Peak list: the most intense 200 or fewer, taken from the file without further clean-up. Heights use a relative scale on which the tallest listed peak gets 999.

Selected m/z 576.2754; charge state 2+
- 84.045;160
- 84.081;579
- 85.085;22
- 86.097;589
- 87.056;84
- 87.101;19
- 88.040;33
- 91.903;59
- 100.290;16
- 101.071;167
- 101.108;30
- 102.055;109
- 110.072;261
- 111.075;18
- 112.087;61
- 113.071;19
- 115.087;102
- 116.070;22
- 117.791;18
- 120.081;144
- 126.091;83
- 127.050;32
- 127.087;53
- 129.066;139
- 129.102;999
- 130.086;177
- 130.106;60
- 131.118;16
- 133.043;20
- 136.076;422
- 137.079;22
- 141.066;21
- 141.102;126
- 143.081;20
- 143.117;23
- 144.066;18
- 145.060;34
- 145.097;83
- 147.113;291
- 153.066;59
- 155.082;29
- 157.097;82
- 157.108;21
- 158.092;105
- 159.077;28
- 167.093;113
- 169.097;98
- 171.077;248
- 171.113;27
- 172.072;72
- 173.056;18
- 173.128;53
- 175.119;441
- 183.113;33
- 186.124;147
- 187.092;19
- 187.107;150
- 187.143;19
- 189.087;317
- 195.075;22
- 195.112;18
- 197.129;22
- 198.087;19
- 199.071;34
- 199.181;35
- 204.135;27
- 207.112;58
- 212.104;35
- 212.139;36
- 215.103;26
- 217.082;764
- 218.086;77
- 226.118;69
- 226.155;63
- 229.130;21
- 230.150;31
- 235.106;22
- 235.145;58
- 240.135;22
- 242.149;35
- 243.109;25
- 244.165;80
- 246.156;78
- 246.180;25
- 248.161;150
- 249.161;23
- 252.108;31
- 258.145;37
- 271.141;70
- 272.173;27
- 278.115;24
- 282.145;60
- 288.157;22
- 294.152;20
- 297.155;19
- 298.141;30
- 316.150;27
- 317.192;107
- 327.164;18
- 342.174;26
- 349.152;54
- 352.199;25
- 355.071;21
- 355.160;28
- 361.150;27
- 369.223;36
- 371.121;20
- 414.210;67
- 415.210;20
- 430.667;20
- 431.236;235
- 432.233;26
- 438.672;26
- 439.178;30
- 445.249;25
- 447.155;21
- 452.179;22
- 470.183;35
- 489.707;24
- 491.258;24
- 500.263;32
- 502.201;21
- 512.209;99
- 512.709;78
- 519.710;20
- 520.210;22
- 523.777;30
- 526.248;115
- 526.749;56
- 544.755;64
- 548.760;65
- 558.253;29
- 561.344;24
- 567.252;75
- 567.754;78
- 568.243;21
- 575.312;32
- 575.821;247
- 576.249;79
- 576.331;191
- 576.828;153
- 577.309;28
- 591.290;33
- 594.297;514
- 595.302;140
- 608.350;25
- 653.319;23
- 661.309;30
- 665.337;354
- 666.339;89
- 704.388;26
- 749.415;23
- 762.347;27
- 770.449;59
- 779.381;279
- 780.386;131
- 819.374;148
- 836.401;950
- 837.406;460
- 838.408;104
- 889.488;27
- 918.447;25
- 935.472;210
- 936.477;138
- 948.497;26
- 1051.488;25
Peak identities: 87.056 imm N | 88.040 imm D | 112.087 imm R-NH3 | 115.087 AA-CO internal | 129.102 VG-CO internal | 130.106 VG-CO internal M+1 | 136.076 imm Y | 137.079 imm Y M+1 | 143.081 AA internal | 157.097 VG internal | 157.108 y1-H2O | 158.092 y1-NH3 | 172.072 GN internal | 175.119 y1 | 187.107 DV-CO internal | 189.087 a2 | 199.071 b2-H2O | 207.112 AY-CO internal | 215.103 DV internal | 217.082 b2 | 218.086 b2 M+1 | 229.130 y2-NH3 | 235.106 AY internal | 243.109 GNA internal | 246.156 y2 | 271.141 VGN internal | 278.115 YN internal | 288.157 a3 | 298.141 b3-H2O | 316.150 b3 | 317.192 y3 | 342.174 VGNA internal | 349.152 NAY internal | 355.160 b4-H2O | 414.210 y4-NH3 | 415.210 y4-NH3 M+1 | 431.236 y4 | 470.183 b5-NH3 | 558.253 b6 | 594.297 y5 | 595.302 y5 M+1 | 665.337 y6 | 666.339 y6 M+1 | 762.347 y7-NH3 | 779.381 y7 | 780.386 y7 M+1 | 819.374 y8-NH3 | 836.401 y8 | 837.406 y8 M+1 | 838.408 y8 M+2 | 918.447 y9-NH3 | 935.472 y9 | 936.477 y9 M+1
Potential peptides:
#1 TDVGNAYNAAR [near certain, 99%]
Modified residues: none
Chemical formula: C47H74N16O18
Calculated mass: 1150.5367 Da
Error: -0.4 ppm
Intensity explained: 53%
Backbone bonds with an ion: 9 of 10
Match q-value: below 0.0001
Residues whose order the peaks leave open: T1-D2

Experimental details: Digested with trypsin. Precursors were fragmented using HCD; instrument: Q Exactive HF.